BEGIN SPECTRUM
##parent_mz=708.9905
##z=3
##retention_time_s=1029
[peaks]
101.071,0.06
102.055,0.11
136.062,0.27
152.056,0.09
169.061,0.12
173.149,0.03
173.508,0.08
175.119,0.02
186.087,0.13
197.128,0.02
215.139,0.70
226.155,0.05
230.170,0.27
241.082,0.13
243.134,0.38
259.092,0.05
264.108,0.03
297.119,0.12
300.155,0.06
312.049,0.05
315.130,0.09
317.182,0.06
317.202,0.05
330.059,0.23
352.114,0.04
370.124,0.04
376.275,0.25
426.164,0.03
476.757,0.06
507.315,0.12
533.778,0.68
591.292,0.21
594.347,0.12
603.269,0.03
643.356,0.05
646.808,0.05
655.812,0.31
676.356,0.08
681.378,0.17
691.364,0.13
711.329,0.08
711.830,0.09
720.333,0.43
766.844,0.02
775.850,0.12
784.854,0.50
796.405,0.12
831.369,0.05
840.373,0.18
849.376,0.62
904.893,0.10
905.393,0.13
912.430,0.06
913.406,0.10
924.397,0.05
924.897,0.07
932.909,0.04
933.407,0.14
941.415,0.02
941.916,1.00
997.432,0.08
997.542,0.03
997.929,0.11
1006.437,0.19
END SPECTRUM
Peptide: LEGQEEEEDNRDSSMK(tmt)
Chance of being right: 0.99
Modifications: a TMT 6/10/11-plex tag on K16
Molecular formula: C81[13C]4H138N23[15N]O37S
Intensity explained: 82%
Observed mass: 2123.950 Da
Order taken from the database: none
Annotated peaks: 101.071 is imm Q; 102.055 is imm E; 186.087 is int GQ; 215.139 is a2; 230.170 is tag ion; 241.082 is int EE-H2O; 243.134 is b2; 259.092 is int EE; 297.119 is int EGQ-H2O; 300.155 is b3; 315.130 is int EGQ; 376.275 is y1; 476.757 is y6++; 507.315 is y2; 533.778 is y7++; 591.292 is y8++; 594.347 is y3; 646.808 is y9-H2O++; 655.812 is y9++; 681.378 is y4; 711.329 is y10-H2O++; 711.830 is y10-H2O++ iso1; 720.333 is y10++; 775.850 is y11-H2O++; 784.854 is y11++; 796.405 is y5; 840.373 is y12-H2O++; 849.376 is y12++; 904.893 is y13-NH3++; 905.393 is y13-NH3++ iso1; 913.406 is y13++; 932.909 is y14-H2O++; 933.407 is y14-NH3++; 941.916 is y14++; 997.432 is y15-H2O++; 997.929 is y15-NH3++; 1006.437 is y15++

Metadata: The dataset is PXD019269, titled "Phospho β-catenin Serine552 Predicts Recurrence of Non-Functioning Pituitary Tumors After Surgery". Derived from Homo sapiens. The proteins were cleaved with trypsin. Measured on LTQ Orbitrap (HCD).